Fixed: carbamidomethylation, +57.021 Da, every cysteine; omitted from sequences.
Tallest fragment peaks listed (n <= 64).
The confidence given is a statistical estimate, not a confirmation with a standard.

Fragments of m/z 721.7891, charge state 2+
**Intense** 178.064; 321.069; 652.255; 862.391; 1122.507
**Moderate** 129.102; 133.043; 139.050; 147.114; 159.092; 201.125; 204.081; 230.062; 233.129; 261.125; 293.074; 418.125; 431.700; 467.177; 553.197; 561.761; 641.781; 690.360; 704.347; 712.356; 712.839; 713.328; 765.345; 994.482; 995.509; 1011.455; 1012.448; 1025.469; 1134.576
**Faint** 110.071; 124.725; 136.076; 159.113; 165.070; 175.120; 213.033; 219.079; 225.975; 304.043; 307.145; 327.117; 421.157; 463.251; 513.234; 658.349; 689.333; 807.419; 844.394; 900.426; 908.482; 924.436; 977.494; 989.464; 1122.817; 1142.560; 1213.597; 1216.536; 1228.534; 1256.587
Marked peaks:
y1-H2O: 129.102
a1: 133.043
immonium Y: 136.076
y1: 147.114
int PY-CO: 233.129
int PY: 261.125
a2: 293.074
y2: 307.145
b2: 321.069
b3: 418.125
int CPY: 421.157
y7(2+): 431.700
y3: 467.177
y8(2+): 513.234
y9(2+): 561.761
y10(2+): 641.781
y5: 652.255
y6: 765.345
y7: 862.391
y8: 1025.469
y9: 1122.507
Interpretation: CCPYPLGQCCK
Est. probability: 99%
Formula: C58H91N17O18S4
Bonds covered: 9 of 10
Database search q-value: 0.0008
Source protein: Granulins domain-containing protein (LOC118292178, A0A8D3APB7)
Location: 249-259
Neutral mass: 1441.564 Da
Termini: one end was not made by the enzyme

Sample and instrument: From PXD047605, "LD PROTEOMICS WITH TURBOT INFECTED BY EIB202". The analysed material came from Scophthalmus maximus. The sample: material: liver lipid droplets; time: 48 hours post-injection; treatment: PBS injection (control). Peptides were generated by digestion with trypsin. Acquisition: HCD on Q Exactive HF.